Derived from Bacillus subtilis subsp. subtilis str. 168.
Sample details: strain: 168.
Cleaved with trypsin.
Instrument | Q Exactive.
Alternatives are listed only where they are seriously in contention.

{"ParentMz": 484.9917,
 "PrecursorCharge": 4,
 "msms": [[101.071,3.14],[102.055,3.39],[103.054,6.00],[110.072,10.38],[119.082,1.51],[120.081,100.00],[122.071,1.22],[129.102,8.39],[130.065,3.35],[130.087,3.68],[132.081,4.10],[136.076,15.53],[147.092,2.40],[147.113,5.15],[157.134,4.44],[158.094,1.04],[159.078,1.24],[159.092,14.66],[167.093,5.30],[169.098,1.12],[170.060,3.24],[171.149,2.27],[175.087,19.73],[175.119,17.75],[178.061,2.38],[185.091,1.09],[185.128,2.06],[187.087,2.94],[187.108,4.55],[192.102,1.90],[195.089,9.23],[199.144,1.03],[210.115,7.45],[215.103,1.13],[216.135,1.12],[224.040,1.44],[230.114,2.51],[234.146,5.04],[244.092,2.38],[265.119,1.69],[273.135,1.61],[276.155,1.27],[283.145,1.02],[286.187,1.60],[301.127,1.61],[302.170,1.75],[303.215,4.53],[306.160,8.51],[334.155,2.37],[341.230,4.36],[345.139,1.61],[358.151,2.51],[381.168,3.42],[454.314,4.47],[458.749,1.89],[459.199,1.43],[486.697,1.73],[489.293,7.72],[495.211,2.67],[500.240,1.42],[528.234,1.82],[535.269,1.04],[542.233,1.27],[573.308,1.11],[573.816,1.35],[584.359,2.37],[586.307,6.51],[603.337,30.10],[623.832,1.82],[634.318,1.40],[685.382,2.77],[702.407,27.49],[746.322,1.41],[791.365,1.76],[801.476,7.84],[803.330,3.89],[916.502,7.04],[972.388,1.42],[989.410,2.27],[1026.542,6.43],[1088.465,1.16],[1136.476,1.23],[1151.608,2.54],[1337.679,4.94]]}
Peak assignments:
- 101.071: immonium Q
- 110.072: immonium H
- 120.081: immonium F
- 136.076: immonium Y
- 158.094: y1-17
- 159.092: immonium W
- 167.093: internal GH-28
- 171.149: internal VV-28
- 175.119: y1
- 187.108: internal DV-28
- 195.089: internal GH
- 199.144: internal VV
- 215.103: internal DV
- 230.114: internal TQ
- 244.092: internal QD
- 265.119: internal YT
- 273.135: internal HY-28
- 286.187: y2-17
- 301.127: internal HY
- 302.170: y4^2
- 303.215: y2
- 306.160: a2
- 334.155: b2
- 345.139: internal TQD
- 358.151: internal GHY
- 381.168: internal WGH
- 458.749: y7^2
- 459.199: internal GHYT
- 489.293: y3
- 500.240: a4
- 528.234: b4
- 535.269: y13^3
- 573.308: y9^2
- 586.307: y4-17
- 603.337: y4
- 623.832: y10^2
- 685.382: y5-17
- 702.407: y5
- 801.476: y6
- 916.502: y7
- 1026.542: y8-18
- 1136.476: b9
Candidate: FWGHYTTQDVVNWKR (high, 99%)
Mods: none; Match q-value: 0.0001; Protein: Sucrose-6-phosphate hydrolase (sacA, P07819); Protein positions: 71-85; Species: Bacillus subtilis; Measured neutral mass: 1935.938 Da